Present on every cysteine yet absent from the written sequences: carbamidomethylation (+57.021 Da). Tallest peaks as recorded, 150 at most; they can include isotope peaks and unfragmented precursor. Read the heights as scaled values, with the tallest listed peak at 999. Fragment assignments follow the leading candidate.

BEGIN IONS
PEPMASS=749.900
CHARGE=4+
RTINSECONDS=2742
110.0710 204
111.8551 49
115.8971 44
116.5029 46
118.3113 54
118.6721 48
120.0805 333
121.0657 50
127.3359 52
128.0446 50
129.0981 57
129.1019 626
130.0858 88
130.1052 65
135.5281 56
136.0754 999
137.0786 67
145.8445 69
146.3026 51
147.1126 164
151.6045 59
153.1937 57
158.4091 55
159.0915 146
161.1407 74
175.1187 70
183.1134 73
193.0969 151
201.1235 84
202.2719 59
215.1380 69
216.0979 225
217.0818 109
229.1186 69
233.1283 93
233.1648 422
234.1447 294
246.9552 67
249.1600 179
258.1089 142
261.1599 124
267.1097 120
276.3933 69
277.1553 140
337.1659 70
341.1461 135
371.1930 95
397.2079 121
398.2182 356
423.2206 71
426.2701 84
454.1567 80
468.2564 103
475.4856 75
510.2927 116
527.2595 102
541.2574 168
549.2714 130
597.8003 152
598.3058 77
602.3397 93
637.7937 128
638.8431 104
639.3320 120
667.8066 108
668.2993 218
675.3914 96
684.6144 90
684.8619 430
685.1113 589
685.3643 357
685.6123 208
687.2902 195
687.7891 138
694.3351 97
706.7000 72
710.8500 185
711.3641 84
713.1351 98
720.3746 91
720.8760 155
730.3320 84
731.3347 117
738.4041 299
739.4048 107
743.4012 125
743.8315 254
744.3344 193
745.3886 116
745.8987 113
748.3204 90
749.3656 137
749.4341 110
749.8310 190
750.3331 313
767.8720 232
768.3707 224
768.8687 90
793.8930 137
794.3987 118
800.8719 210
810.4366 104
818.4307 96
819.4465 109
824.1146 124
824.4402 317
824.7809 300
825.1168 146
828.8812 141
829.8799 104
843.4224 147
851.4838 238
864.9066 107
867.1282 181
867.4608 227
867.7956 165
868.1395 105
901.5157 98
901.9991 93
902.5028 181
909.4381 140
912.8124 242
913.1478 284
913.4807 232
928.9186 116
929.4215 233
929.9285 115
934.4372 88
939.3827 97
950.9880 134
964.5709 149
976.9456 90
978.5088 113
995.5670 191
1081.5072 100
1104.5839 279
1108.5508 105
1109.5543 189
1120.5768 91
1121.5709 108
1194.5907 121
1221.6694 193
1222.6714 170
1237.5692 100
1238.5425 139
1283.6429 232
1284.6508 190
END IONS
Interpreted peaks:
110.0710 H immonium
120.0805 F immonium
129.1019 y1-H2O
130.0858 y1-NH3
130.1052 y1-H2O iso1
136.0754 Y immonium
137.0786 Y immonium iso1
147.1126 y1
233.1648 a2
234.1447 y2
261.1599 b2
341.1461 internal PEN
371.1930 internal EQL
397.2079 y3
398.2182 b3
510.2927 y4
527.2595 b4
541.2574 b9 2+
597.8003 b10 2+
598.3058 b10 2+ iso1
602.3397 y10-H2O 2+
639.3320 y5
675.3914 y11 2+
684.8619 y23 4+
685.1113 y23 4+ iso1
685.3643 y23 4+ iso2
685.6123 y23 4+ iso3
710.8500 b12 2+
711.3641 internal PENIKE
713.1351 y24 4+
738.4041 y6
739.4048 y6 iso1
745.3886 p-H2O 4+
767.8720 b13 2+
768.3707 b13 2+ iso1
768.8687 b13 2+ iso2
824.1146 y21 3+
851.4838 y7
867.1282 y22 3+
867.4608 y22 3+ iso1
867.7956 y22 3+ iso2
901.9991 y15 2+
902.5028 y15 2+ iso1
912.8124 y23 3+
913.1478 y23 3+ iso1
913.4807 y23 3+ iso2
964.5709 y8
1081.5072 b9
1121.5709 b19-NH3 2+
1194.5907 b10
1221.6694 y10
1222.6714 y10 iso1
Proposed peptide: FLHQ[+0.9840]PDRADIPENIKEQLIVELYSK
Estimated confidence: 0.98
PTMs: deamidation on Q4
Elemental formula: C136H214N34O42
Calculated mass: 2995.5655 Da
Matched intensity: 49%
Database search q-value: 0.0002
Protein match: Small ribosomal subunit protein uS4 (rpsD, A0A0H5BM77)
Species: Prevotella intermedia
Order taken from the database: P5-D9, P11-E12, E16-Q17

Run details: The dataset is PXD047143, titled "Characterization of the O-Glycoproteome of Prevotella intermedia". Material from Prevotella intermedia ATCC 25611 = DSM 20706 was analysed. Sample conditions: strain: ATCC 25611. Digestion enzyme: trypsin. The instrument in this experiment was Orbitrap Fusion Lumos.